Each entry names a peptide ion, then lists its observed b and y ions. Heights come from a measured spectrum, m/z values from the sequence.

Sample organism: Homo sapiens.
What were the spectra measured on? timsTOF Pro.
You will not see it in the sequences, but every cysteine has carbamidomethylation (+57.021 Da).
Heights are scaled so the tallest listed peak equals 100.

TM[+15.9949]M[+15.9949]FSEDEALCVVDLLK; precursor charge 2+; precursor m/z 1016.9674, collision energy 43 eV
249.090	100	b2
260.197	17	y2
373.281	14	y3
396.126	38	b3
488.308	24	y4
543.194	27	b4
587.376	33	y5
630.226	68	b5
686.445	14	y6
846.475	16	y7
874.296	13	b7
959.559	13	y8
1003.338	5	b8
1030.597	11	y9
1074.375	12	b9
1159.639	11	y10
1187.459	23	b10
1347.490	19	b11
1545.627	14	b13
1637.809	22	y14

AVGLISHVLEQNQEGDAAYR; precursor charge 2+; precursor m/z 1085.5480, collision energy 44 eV
228.134	39	b3
341.218	89	b4
409.219	40	y3
454.302	100	b5
480.257	49	y4
595.283	12	y5
652.305	54	y6
678.393	61	b7
777.462	32	b8
781.348	43	y7
890.546	45	b9
1019.588	11	b10
1023.449	44	y9
1151.508	51	y10
1280.550	11	y11
1393.634	44	y12

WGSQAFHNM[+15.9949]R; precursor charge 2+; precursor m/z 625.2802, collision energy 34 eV
244.108	69	b2
322.154	78	y2
331.140	100	b3
436.197	46	y3
459.199	55	b4
530.236	31	b5
573.256	75	y4
677.304	31	b6
720.325	72	y5
791.362	95	y6
814.363	12	b7
1006.452	53	y8
1063.474	35	y9

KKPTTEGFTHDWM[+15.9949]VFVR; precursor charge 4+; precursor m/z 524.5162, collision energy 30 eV
274.187	20	y2
421.256	100	y3
427.223	22	y6++
520.324	66	y4
553.266	17	y8++
564.296	16	b10++
603.790	8	y9++
621.809	25	b11++
667.360	21	y5
677.324	15	y10++
685.388	20	b6
705.835	18	y11++
714.849	24	b12++
742.409	7	b7
770.356	23	y12++
788.367	9	b13++
820.880	18	y13++
853.439	21	y6
871.404	26	y14++
911.435	14	b15++
968.466	13	y7
990.525	9	b9
1105.525	3	y8
1206.572	7	y9

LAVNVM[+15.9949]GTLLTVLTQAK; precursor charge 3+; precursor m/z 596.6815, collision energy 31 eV
346.208	35	y3
398.240	69	b4
447.256	100	y4
497.308	29	b5
560.340	52	y5
644.344	32	b6
659.409	52	y6
701.365	45	b7
760.456	58	y7
802.413	46	b8
873.540	27	y8
915.497	60	b9
986.624	26	y9

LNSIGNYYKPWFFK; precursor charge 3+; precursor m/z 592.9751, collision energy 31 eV
228.134	76	b2
294.181	64	y2
315.166	67	b3
441.250	85	y3
485.272	100	b5
527.272	76	b9++
599.315	28	b6
627.329	56	y4
646.827	75	y9++
675.338	92	y10++
724.382	62	y5
731.880	97	y11++
775.396	79	y12++
832.417	24	y13++
852.477	22	y6
1015.540	38	y7
1178.603	22	y8
1292.646	16	y9
1349.668	26	y10

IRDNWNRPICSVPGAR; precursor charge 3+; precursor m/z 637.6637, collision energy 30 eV
270.192	43	b2
385.219	100	b3
400.230	46	y4
478.246	61	b7++
478.753	58	y9++
499.262	47	b4
499.299	11	y5
526.773	74	b8++
556.803	11	y10++
586.331	28	y6
706.846	10	b11++
706.864	53	y12++
746.361	68	y7
756.380	47	b12++
763.886	88	y13++
799.385	38	b6
821.399	65	y14++
955.486	42	b7
956.498	52	y9

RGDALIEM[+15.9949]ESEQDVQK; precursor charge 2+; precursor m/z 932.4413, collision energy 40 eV
329.157	100	b3
374.240	78	y3
513.278	64	b5
617.325	39	y5
626.362	56	b6
755.405	88	b7
1031.483	51	b9
1247.557	35	b11
1490.643	15	b13

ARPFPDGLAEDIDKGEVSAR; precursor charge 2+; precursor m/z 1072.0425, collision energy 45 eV
432.257	72	y4
618.321	40	y6
684.346	100	b6
746.416	28	y7
1054.532	40	b10
1169.559	68	b11
1397.670	60	b13
1459.739	37	y14